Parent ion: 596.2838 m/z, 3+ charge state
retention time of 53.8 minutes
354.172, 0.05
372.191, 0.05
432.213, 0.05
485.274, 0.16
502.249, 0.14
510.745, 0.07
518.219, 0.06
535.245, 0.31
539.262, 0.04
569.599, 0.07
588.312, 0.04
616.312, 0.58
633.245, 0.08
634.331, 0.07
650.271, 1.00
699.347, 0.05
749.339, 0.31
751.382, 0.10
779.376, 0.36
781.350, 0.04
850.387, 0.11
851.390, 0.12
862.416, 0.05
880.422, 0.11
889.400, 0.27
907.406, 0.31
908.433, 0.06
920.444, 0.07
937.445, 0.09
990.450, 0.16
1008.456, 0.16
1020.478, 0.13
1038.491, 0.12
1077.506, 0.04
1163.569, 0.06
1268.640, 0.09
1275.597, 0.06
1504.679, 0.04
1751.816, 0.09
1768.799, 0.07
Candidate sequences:
1) KGADIMYTGTVDC(+71.04)WR [99%]
Mods: propionamide on C13 | Calculated monoisotopic mass: 1785.8178 Da | Explained intensity: 78% | Backbone bonds with an ion: 9 of 14 | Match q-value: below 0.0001
Explained peaks: b4 372.191, b5 485.274, b10-H2O^2+ 510.745, y3-NH3 518.219, y3 535.245, b6 616.312, y4-NH3 633.245, y4 650.271, y5 749.339, a7 751.382, b7 779.376, y6 850.387, b8-H2O 862.416, b8 880.422, y7-H2O 889.400, y7 907.406, b9 937.445, y8-H2O 990.450, y8 1008.456, b10-H2O 1020.478, b10 1038.491

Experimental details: Organism of origin: Homo sapiens. The sample: material: cerebral cortex; clinical group: chronic traumatic encephalopathy; extract: sarkosyl-insoluble fraction. Protease: trypsin. Mass spectrometer: timsTOF Pro.